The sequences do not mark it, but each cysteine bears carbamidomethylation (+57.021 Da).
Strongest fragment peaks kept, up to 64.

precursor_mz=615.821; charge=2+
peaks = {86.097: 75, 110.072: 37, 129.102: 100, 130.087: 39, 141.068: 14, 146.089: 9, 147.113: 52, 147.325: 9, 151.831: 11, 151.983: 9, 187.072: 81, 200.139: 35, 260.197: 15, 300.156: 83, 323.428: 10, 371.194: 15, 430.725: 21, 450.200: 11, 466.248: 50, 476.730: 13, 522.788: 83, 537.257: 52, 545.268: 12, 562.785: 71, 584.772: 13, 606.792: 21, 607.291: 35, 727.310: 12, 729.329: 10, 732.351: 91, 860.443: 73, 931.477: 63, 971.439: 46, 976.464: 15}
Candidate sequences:
1) GELAKDDQNIK | 0.99
PTMs: none
Bond coverage: 7 of 10
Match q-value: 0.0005
Source protein: ATP synthase subunit gamma (PSYICH_LOCUS10822, A0A9P0D5V1)
Fragment ions: {"147.113": "y1", "260.197": "y2", "732.351": "y6", "860.443": "y7", "430.725": "y7++", "931.477": "y8", "466.248": "y8++", "522.788": "y9++", "187.072": "b2", "300.156": "b3", "371.194": "b4", "729.329": "b7", "971.439": "b9", "129.102": "y1-H2O", "130.087": "y1-NH3", "200.139": "int(AK)", "86.097": "imm. L/I"}

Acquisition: Organism(s): Psylliodes chrysocephalus. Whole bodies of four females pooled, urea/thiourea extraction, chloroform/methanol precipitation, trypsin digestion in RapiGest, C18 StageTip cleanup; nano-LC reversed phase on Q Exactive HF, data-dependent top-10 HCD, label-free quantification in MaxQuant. Sample details: material: whole body, adult females (pool of 4). Peptides were generated by digestion with trypsin. Frag. method: HCD.